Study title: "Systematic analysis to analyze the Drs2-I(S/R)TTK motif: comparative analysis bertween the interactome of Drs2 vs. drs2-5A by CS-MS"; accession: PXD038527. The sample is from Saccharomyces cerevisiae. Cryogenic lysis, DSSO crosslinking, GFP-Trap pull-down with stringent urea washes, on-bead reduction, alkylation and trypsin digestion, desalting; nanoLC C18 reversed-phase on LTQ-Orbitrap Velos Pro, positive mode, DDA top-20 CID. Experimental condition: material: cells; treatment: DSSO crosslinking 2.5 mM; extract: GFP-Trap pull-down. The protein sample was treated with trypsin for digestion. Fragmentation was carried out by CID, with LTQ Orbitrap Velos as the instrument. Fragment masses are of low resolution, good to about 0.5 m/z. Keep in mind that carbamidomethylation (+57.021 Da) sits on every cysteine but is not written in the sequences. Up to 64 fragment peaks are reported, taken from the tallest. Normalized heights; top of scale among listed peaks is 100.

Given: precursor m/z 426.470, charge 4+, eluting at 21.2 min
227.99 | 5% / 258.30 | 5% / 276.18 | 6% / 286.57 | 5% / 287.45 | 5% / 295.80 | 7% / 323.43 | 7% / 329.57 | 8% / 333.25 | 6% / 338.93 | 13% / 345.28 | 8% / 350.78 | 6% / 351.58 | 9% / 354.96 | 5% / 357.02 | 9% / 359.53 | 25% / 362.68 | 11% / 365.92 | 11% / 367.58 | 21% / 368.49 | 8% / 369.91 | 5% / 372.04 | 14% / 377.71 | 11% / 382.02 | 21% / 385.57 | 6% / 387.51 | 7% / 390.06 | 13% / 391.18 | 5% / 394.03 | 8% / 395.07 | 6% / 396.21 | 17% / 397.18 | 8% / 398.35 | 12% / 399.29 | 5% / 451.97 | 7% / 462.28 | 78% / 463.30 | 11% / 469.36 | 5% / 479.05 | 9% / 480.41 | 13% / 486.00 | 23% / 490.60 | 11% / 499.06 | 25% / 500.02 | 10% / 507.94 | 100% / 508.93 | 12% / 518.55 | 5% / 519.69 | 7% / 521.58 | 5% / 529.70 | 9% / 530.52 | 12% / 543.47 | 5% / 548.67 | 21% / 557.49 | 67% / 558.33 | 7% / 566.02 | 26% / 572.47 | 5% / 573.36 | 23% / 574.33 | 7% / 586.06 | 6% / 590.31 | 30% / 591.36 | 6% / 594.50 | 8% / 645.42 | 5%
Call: AKDNSEKLQVQGEEK (0.99)
Mods: none; Elemental formula: C70H119N21O28; Theoretical neutral mass: 1701.8533 Da; Bonds covered: 5 of 14; Protein: Delta(24(24(1)))-sterol reductase ERG4 (ERG4, P25340); Location: 2-16; Species: Saccharomyces cerevisiae; Residues whose order the peaks leave open: A1-E6, K7-Q9, G12-E13, E14-K15
Ion assignments:
276.18: y2
462.28: y4
590.31: y5
529.70: y9++
645.42: b6
507.94: b9++
557.49: b10++
463.30: y4 13C
591.36: y5 13C